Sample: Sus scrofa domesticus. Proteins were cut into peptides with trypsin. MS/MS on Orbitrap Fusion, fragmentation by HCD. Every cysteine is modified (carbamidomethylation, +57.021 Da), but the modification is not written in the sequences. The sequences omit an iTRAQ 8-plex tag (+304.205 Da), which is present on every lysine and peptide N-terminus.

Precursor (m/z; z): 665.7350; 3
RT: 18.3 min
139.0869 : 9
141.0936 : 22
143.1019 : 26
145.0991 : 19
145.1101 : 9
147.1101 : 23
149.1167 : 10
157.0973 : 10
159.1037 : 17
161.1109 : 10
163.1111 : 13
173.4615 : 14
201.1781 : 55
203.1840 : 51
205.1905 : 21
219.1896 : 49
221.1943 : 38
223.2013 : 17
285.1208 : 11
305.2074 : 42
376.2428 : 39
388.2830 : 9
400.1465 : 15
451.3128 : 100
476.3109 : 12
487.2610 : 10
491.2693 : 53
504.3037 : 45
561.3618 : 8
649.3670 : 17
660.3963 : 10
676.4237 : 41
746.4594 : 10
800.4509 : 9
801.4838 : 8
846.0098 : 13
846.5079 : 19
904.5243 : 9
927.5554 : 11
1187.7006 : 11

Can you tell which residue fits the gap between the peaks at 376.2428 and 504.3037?
It works out to 128.0609, which fits glutamine (Q) (residue mass 128.0586).

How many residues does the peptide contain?
Its length is 10 residues.

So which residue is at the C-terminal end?
Lysine, K.

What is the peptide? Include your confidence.
AQPAQSKPQK
Confidence: 98%

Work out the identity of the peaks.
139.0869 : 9 ?
141.0936 : 22 ?
143.1019 : 26 ?
145.0991 : 19 ?
145.1101 : 9 ?
147.1101 : 23 ?
149.1167 : 10 ?
157.0973 : 10 ?
159.1037 : 17 ?
161.1109 : 10 ?
163.1111 : 13 ?
173.4615 : 14 ?
201.1781 : 55 ?
203.1840 : 51 ?
205.1905 : 21 ?
219.1896 : 49 ?
221.1943 : 38 ?
223.2013 : 17 ?
285.1208 : 11 ?
305.2074 : 42 tag ion
376.2428 : 39 b1
388.2830 : 9 ?
400.1465 : 15 ?
451.3128 : 100 y1
476.3109 : 12 a2
487.2610 : 10 ?
491.2693 : 53 ?
504.3037 : 45 b2
561.3618 : 8 y2-H2O
649.3670 : 17 ?
660.3963 : 10 b7^2
676.4237 : 41 y3
746.4594 : 10 y8^2
800.4509 : 9 b5
801.4838 : 8 y9-H2O^2
846.0098 : 13 ?
846.5079 : 19 ?
904.5243 : 9 ?
927.5554 : 11 ?
1187.7006 : 11 ?

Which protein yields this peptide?
PDZ and LIM domain protein 7 (PDLIM7, A0A4X1SDF2), residues 141 to 150.

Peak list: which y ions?
y1, y3 and y8.

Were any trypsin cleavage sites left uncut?
No missed sites.